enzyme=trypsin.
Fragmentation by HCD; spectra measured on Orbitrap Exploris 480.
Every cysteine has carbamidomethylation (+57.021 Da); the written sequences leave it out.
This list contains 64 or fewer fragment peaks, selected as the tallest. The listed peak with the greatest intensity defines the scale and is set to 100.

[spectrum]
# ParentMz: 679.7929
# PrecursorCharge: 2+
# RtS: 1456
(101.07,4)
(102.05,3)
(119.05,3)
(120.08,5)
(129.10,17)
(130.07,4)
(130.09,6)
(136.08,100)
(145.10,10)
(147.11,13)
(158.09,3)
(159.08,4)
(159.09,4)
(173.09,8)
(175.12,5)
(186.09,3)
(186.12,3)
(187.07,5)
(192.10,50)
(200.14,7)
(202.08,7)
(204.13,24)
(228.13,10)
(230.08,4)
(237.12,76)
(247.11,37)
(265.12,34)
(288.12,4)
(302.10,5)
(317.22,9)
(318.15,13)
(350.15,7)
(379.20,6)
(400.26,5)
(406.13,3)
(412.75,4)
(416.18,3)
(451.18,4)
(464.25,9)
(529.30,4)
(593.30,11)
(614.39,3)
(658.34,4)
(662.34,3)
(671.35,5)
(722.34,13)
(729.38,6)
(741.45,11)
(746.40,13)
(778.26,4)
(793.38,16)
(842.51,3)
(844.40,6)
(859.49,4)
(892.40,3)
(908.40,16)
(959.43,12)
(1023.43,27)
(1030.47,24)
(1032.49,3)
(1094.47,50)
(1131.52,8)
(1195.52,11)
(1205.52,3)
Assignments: 136.08: imm. Y, 237.12: a2, 1094.47: y10, 247.11: b2-H2O, 265.12: b2, 1023.43: y9, 204.13: y2, 1030.47: y10-CH4SO, 129.10: y1-H2O, 793.38: y7, 908.40: y8, 318.15: b3-H2O, 147.11: y1, 722.34: y6, 959.43: y9-CH4SO, 1195.52: y11, 593.30: y5, 145.10: TA-CO internal, 464.25: y4, 317.22: y3, 173.09: TA internal, 1131.52: y11-CH4SO, 844.40: y8-CH4SO, 130.09: y1-NH3, 729.38: y7-CH4SO, 187.07: AD internal, 302.10: ADD internal, 400.26: y4-CH4SO, 288.12: TAD internal, 451.18: b4, 529.30: y5-CH4SO, 658.34: y6-CH4SO, 159.08: AD-CO internal, 406.13: EEM(ox) internal, 186.12: y2-H2O, 102.05: imm. E
Potential peptides: {"YTADDAEEM(ox)IGK": "99%"}
Mods: oxidation on M9 | Molecular formula: C56H87N13O24S | Calculated mass: 1357.5708 Da | Mass error: +0.4 ppm | Matched intensity: 77% | Backbone bonds with an ion: 11 of 11 | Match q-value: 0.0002 | Measured neutral mass: 1357.571 Da | Residues the ladder does not order: none